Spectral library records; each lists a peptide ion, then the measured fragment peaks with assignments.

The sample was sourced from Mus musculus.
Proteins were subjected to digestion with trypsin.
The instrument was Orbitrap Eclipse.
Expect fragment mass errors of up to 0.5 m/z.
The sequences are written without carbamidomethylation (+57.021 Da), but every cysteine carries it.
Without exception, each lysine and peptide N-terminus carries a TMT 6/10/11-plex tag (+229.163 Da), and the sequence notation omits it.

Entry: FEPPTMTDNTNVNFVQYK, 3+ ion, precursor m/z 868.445
215.2	11
230.2	100
231.0	13
248.3	23
262.2	18
298.1	12
301.2	13
302.2	15
317.4	12
343.3	13
349.1	12
350.3	11
361.1	11
376.4	66 "y1"
377.3	21
413.1	11
430.8	22
458.3	31
478.3	17 "a2"
499.2	13
505.2	21
506.3	83 "b2"
507.2	26 "b2 M+1"
517.7	16
539.3	71 "y2"
560.8	14
561.5	12
571.4	26
576.5	13
587.6	13
603.4	34 "b3"
617.3	27
623.8	14
630.1	12
650.4	27 "y3-17"
667.4	45 "y3"
673.5	39 "b10-18^2"
683.1	12
698.8	12
703.5	13
752.8	23
757.3	20
758.2	16
762.8	15
765.6	19
766.4	39 "y4"
783.4	21 "b5-18"
802.2	21
822.4	15
833.4	17
837.1	13
860.6	15
886.9	22
888.3	13
913.4	16 "y5"
914.5	15
932.4	34 "b6"
933.4	12 "b6 M+1"
969.4	12
984.5	13
1018.6	11
1027.5	16 "y6"
1120.6	15 "a8"
1148.6	11 "b8"
Confidence: 0.99

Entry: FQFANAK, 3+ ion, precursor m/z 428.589
206.3	1
209.1	1
212.2	1
219.2	1
225.2	2
226.1	1
229.1	4
230.2	42
231.2	5
239.2	4
241.3	1
243.2	2
248.3	3
253.2	5
301.3	6
313.2	4
329.3	19
343.3	3
349.3	7 "a1"
376.3	45 "y1"
377.3	48 "b1"
378.3	7 "b1 M+1"
394.3	29
395.3	4
400.3	4
447.3	28 "y2"
448.3	6 "y2 M+1"
457.3	4
477.4	15 "a2"
504.5	3
505.3	100 "b2"
506.4	24 "b2 M+1"
544.4	27 "y3-17"
545.3	5 "y3-17 M+1"
561.4	35 "y3"
562.5	8 "y3 M+1"
572.4	5
615.4	10 "y4-17"
624.4	23 "a3"
625.4	6
632.4	4 "y4"
635.3	4 "b3-17"
652.4	43 "b3"
653.6	7 "b3 M+1"
695.4	3
706.4	1
723.4	7 "b4"
724.4	3 "b4 M+1"
762.5	1
837.5	3 "b5"
Confidence: 0.99